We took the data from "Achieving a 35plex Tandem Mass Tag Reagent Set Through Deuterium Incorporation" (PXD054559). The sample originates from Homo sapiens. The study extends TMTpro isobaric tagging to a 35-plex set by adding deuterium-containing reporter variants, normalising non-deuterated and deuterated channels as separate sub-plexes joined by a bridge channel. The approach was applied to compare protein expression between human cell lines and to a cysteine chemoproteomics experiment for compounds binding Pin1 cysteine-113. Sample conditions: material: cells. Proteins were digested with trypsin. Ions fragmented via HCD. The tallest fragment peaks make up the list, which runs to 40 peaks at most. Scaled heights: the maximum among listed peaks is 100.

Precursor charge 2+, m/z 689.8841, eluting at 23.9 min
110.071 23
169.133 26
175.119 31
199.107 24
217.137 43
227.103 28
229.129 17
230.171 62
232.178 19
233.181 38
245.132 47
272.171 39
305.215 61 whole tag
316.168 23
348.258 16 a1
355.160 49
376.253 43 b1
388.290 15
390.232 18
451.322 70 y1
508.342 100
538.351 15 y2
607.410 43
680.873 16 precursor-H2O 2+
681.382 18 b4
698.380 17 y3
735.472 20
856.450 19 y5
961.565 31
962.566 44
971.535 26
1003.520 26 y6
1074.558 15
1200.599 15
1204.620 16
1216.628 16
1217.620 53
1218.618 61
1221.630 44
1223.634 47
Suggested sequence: (+304.21)-AFGTC(+57.02)SK(+304.21) (prob. 0.99)
Modified residues: a TMTpro tag on the N-terminus, carbamidomethylation on C5 and a TMTpro tag on K7 | Molecular formula: C48[13C]14H101N11[15N]4O17S | Precursor mass error: -2.6 ppm | Matched intensity: 22% | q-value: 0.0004 | Protein's organism: Homo sapiens | Precursor neutral mass: 1377.754 Da